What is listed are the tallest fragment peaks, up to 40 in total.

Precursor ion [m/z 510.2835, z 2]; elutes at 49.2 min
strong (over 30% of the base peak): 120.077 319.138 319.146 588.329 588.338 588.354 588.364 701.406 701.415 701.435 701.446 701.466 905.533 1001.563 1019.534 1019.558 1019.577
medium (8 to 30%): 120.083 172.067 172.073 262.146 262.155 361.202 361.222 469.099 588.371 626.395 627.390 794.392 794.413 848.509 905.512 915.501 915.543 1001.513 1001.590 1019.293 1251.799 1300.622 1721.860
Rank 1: NGFINLVSR
Confidence: 99%
Matched intensity: 29%
Bonds covered: 6 of 8
Neutral mass: 1018.552 Da
Order not shown by the fragments: N5-L6, S8-R9
Fragment ions:
  120.083 immonium F
  172.073 b2
  262.155 y2
  319.138 b3
  361.222 y3
  588.354 y5
  701.435 y6
  848.509 y7
  905.512 y8
  1019.577 prec

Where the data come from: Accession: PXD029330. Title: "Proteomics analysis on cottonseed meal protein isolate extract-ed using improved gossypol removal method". Taxon: Gossypium hirsutum. The sample: material: cottonseed meal protein isolate; treatment: gossypol removal (phosphoric acid in ethanol). Peptides were generated by digestion with trypsin. Tandem mass spectra were obtained on TripleTOF 6600.